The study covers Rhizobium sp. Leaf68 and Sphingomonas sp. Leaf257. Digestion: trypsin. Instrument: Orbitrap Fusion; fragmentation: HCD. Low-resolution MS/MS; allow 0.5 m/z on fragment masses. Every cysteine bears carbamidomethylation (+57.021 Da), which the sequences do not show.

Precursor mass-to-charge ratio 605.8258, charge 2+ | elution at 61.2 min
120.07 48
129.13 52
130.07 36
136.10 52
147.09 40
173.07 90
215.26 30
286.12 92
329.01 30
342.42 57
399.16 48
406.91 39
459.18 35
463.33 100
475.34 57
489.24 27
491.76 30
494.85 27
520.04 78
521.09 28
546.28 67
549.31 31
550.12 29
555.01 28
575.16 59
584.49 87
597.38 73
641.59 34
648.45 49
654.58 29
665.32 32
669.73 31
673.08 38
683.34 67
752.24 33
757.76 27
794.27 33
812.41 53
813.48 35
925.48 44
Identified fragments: 147.09 (y1 +K) | 475.34 (y4 +TNL) | 546.28 (y5 +A) | 683.34 (y6 +H) | 342.42 (y6 2+) | 812.41 (y7 +E) | 406.91 (y7 2+) | 925.48 (y8 +L) | 463.33 (y8 2+) | 520.04 (y9 2+ +I) | 173.07 (b1 +[+43.0058]-E) | 286.12 (b2 +I) | 399.16 (b3 +L) | 665.32 (b5 +EH) | 129.13 (y1-H2O) | 813.48 (y7 13C)
Proposed peptide: [+43.0058]-EILEHATNLK - probable
Modified residues: carbamylation on the N-terminus
Monoisotopic mass: 1209.6354 Da
Explained intensity: 51%
Measured neutral mass: 1209.637 Da